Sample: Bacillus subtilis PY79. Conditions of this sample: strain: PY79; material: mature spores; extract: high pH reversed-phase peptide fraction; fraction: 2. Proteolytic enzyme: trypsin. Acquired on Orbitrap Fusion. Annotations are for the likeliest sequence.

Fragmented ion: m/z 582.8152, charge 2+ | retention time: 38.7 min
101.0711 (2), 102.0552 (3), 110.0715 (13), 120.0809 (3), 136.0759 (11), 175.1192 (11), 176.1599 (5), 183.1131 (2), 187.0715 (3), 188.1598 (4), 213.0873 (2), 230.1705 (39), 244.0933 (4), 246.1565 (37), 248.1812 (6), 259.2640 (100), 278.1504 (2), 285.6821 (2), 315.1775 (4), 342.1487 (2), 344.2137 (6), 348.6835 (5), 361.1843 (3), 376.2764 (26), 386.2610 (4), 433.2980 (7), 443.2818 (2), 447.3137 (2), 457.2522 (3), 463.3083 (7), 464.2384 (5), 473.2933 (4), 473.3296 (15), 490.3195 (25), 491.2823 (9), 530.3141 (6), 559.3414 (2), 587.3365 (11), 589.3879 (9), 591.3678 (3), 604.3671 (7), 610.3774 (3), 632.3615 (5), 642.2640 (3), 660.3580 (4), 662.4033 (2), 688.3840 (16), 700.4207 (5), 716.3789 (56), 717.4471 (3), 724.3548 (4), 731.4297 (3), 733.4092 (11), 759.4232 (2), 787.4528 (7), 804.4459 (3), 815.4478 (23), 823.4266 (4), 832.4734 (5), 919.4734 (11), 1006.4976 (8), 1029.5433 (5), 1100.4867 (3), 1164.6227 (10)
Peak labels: 102.0552 (immonium E), 120.0809 (immonium F), 175.1192 (y1+), 230.1705 (whole tag), 246.1565 (y2+), 344.2137 (b1+), 361.1843 (y3+), 491.2823 (b2+), 587.3365 (b3-NH3+), 604.3671 (b3+), 716.3789 (b4-NH3+), 733.4092 (b4+), 804.4459 (b5+), 919.4734 (b6+), 1164.6227 (precursor+)
Sequence: [TMT6plex]-NFIEAN[Deamidated]AR (confidence 0.99)
Precursor mass error: +1.8 ppm
Matched intensity: 36%
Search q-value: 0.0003
Protein match: DNA gyrase subunit B (gyrB, P05652)
Organism: Bacillus subtilis
Observed mass: 1163.616 Da
Residues whose order the peaks leave open: none